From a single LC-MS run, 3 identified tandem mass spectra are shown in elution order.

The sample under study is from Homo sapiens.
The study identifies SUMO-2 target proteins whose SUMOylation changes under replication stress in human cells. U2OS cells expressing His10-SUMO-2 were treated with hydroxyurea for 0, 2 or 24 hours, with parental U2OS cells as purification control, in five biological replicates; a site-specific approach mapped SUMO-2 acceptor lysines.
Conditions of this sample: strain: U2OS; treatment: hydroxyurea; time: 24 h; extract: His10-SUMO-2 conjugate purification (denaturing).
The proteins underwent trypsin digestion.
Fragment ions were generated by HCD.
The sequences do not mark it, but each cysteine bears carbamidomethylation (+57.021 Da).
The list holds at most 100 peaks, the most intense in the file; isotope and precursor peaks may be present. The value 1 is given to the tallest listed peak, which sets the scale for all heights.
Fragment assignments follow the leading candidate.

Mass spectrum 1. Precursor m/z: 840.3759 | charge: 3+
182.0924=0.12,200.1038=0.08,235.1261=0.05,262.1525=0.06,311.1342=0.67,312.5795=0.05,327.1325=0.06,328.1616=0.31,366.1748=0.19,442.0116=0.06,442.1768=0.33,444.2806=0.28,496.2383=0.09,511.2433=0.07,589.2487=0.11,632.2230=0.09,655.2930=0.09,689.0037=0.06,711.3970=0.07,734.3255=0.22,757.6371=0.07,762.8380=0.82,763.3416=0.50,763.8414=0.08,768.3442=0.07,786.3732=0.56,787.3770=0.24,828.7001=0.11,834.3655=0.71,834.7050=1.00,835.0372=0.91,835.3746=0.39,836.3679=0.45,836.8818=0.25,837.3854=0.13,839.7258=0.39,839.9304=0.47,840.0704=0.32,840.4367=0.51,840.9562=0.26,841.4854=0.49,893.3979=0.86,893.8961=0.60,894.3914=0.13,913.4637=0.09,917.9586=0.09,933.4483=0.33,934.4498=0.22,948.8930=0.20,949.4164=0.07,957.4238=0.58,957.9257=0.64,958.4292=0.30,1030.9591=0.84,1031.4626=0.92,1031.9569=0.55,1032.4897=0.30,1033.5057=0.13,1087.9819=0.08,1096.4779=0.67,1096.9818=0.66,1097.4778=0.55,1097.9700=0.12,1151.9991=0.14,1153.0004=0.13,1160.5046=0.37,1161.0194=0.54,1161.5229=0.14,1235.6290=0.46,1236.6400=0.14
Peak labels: 511.2433 y12(2+) | 655.2930 y16(2+) | 762.8380 y19(2+) +GGT | 836.3679 y20(2+) +F | 893.3979 y21(2+) +N | 957.4238 y22(2+) +Q | 1030.9591 y23(2+) +F | 1096.4779 y24(2+) +M | 1160.5046 y25(2+) +Q | 200.1038 b2 +QA | 328.1616 b3 +Q | 734.3255 b6 +MFQ | 1151.9991 y25-NH3(2+) | 182.0924 b2-H2O | 311.1342 b3-NH3 | 442.1768 b4-NH3 | 589.2487 b5-NH3 | 834.3655 prec-H2O(3+) | 763.3416 y19(2+) M+1 | 763.8414 y19(2+) M+2 | 834.7050 prec-H2O(3+) M+1 | 835.0372 prec-H2O(3+) M+2 | 835.3746 prec-H2O(3+) M+3 | 893.8961 y21(2+) M+1 | 894.3914 y21(2+) M+2 | 957.9257 y22(2+) M+1 | 958.4292 y22(2+) M+2 | 1031.4626 y23(2+) M+1 | 1031.9569 y23(2+) M+2 | 1096.9818 y24(2+) M+1 | 1097.4778 y24(2+) M+2 | 1097.9700 y24(2+) M+3
Proposed peptide: QAQMFQNFGGTGGSSGSSGSGSGGGRR (90%)

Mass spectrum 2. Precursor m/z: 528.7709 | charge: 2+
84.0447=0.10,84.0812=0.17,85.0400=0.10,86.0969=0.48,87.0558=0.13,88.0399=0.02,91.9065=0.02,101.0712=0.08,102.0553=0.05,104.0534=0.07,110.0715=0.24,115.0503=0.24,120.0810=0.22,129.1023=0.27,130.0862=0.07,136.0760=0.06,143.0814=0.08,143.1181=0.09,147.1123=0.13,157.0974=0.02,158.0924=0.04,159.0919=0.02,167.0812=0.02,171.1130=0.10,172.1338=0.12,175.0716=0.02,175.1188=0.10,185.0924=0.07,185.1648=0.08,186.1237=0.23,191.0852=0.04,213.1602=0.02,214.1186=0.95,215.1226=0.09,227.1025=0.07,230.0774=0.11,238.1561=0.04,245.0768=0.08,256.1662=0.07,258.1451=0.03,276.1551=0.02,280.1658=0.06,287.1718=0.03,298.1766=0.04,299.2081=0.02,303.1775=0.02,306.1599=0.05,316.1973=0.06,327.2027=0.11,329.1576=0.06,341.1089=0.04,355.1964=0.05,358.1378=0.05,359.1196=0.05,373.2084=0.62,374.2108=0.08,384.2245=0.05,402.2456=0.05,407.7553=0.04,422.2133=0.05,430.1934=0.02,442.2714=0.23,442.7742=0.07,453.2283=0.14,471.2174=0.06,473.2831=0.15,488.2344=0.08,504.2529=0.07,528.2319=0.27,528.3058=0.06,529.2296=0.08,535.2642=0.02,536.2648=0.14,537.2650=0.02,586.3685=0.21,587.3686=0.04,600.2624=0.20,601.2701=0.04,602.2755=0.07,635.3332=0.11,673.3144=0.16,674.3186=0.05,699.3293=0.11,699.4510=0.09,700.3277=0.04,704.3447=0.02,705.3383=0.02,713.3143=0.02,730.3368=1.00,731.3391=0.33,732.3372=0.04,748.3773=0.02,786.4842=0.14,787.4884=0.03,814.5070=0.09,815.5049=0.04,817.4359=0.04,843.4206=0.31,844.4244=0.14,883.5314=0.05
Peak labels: 147.1123 y1 +K | 276.1551 y2 +E | 373.2084 y3 +P | 488.2344 y4 +D | 602.2755 y5 +N | 673.3144 y6 +A | 730.3368 y7 +G | 843.4206 y8 +L | 422.2133 y8(2+) | 115.0503 b1 +[Carbamyl]-A | 214.1186 b2 +V | 327.2027 b3 +L | 384.2245 b4 +G | 129.1023 y1-H2O | 130.0862 y1-NH3 | 258.1451 y2-H2O | 355.1964 y3-H2O | 713.3143 y7-NH3 | 87.0558 a1 | 186.1237 a2 | 299.2081 a3 | 143.1181 int. LG-CO | 171.1130 int. LG | 185.1648 int. VL-CO | 213.1602 int. VL | 227.1025 int. PE | 230.0774 int. ND | 358.1378 int. GAND | 84.0447 imm(E-H2O) | 84.0812 imm(K-NH3) | 86.0969 imm(L/I) | 88.0399 imm(D) | 102.0553 imm(E) | 215.1226 b2 M+1 | 374.2108 y3 M+1 | 674.3186 y6 M+1 | 731.3391 y7 M+1 | 732.3372 y7 M+2 | 844.4244 y8 M+1
Proposed peptide: [Carbamyl]-AVLGANDPEK (99%)

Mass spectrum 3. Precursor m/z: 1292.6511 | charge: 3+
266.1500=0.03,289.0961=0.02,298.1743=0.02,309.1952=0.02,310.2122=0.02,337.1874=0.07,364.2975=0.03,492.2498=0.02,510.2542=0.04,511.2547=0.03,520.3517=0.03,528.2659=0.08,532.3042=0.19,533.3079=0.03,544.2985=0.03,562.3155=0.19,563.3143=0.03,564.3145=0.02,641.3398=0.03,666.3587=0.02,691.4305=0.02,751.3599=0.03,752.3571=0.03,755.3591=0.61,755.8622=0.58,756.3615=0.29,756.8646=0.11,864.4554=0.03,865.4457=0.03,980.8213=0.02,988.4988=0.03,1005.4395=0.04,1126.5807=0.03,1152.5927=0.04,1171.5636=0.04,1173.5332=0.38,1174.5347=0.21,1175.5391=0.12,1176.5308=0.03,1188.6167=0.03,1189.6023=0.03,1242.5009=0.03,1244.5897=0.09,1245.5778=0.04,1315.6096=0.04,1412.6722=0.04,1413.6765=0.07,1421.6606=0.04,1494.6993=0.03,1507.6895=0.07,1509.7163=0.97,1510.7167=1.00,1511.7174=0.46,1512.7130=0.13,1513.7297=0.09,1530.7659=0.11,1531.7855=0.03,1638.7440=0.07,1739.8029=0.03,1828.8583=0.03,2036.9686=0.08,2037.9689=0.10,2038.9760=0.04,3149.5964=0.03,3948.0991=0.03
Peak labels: 1005.4395 y8 | 1173.5332 y10 +PA | 1244.5897 y11 +A | 1315.6096 y12 +A | 1412.6722 y13 +P | 1509.7163 y14 +P | 755.3591 y14(2+) | 1638.7440 y15 +E | 1739.8029 y16 +T | 2036.9686 y19 +PLS | 988.4988 b11 | 1188.6167 b13 +TV | 1530.7659 b17 | 266.1500 int. PPA | 298.1743 int. PLS | 310.2122 int. PVL | 337.1874 int. PPAA | 520.3517 int. PVLPL | 528.2659 int. PLSTE | 755.8622 y14(2+) M+1 | 756.3615 y14(2+) M+2 | 756.8646 y14(2+) M+3 | 1174.5347 y10 M+1 | 1175.5391 y10 M+2 | 1510.7167 y14 M+1 | 1511.7174 y14 M+2 | 1512.7130 y14 M+3 | 2037.9689 y19 M+1 | 2038.9760 y19 M+2
Proposed peptide: GEGAITSSAITTVAAEAPVLPLSTEPPAAPATSAYTCFR (90%)